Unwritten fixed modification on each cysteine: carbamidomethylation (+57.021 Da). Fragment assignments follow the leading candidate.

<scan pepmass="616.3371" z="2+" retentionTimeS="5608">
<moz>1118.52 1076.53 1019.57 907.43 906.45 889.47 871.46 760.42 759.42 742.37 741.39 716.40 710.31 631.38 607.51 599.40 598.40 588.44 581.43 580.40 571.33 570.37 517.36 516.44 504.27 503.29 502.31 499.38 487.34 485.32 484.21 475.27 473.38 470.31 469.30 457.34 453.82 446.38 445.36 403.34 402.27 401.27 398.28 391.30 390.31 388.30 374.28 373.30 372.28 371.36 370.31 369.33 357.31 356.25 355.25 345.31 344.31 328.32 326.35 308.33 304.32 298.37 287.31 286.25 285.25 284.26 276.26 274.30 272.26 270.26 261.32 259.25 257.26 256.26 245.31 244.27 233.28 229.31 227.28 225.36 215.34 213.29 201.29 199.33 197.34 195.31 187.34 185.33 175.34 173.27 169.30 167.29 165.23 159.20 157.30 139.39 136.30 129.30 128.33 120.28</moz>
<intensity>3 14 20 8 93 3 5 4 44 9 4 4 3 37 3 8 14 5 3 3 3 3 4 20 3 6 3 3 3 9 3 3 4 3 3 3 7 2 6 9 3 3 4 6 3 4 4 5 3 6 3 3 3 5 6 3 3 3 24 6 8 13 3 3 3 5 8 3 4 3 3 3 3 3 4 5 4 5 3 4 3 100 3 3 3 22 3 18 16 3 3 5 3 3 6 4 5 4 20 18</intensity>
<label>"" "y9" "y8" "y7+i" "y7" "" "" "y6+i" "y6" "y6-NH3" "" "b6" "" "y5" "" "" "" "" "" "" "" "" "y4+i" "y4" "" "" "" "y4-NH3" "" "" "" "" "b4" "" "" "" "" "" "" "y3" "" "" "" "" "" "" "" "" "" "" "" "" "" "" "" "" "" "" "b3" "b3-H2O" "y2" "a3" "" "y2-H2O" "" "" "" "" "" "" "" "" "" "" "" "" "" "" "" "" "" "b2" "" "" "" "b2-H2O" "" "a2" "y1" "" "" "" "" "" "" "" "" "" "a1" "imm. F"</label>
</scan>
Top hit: [Acetyl]-IGIFQDLVER - high
Calculated monoisotopic mass: 1230.6608 Da
Explained intensity: 64%
Backbone bonds with an ion: 9 of 9
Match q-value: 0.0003
Stretches of unproven order: none

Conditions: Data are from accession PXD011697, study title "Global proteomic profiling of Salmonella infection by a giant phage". The analysed material came from Salmonella phage SPN3US. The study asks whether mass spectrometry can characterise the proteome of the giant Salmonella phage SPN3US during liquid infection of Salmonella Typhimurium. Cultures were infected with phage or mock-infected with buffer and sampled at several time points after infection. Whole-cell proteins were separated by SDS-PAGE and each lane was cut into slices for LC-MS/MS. Sample details: material: cells; medium: M9CA medium with glucose. Protease for the digest: trypsin. Source instrument: Orbitrap Fusion Lumos. MS2 resolution: low (0.5 m/z tolerance).